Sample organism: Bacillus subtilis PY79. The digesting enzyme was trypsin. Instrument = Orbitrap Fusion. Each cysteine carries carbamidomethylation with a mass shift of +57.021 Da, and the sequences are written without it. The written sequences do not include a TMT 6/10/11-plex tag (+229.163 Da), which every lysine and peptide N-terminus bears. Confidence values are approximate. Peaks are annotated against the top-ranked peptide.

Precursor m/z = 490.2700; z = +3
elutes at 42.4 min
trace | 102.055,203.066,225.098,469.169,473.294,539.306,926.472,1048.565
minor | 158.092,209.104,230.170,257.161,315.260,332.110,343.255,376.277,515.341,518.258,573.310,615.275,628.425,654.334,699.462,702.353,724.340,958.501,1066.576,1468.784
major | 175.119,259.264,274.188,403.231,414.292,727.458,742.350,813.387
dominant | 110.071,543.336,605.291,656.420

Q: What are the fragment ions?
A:
mz,ion
175.119,y1
274.188,y2
403.231,y3
518.258,y4
605.291,y5
742.350,y6
813.387,y7
926.472,y8
343.255,b1
414.292,b2
543.336,b3
656.420,b4
727.458,b5
1066.576,b8
158.092,y1-NH3
257.161,y2-NH3
724.340,y6-H2O
1048.565,b8-H2O
315.260,a1
515.341,a3
628.425,a4
699.462,a5
203.066,SD internal
209.104,AH internal
225.098,HS internal
332.110,SDE internal
469.169,HSDE internal
102.055,imm E
110.071,imm H
230.170,whole tag

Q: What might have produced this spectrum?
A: LAELAHSDEVR
Assignment confidence: 0.99

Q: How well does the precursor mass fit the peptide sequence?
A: Calculated m/z: 490.2701; error: -0.2 ppm.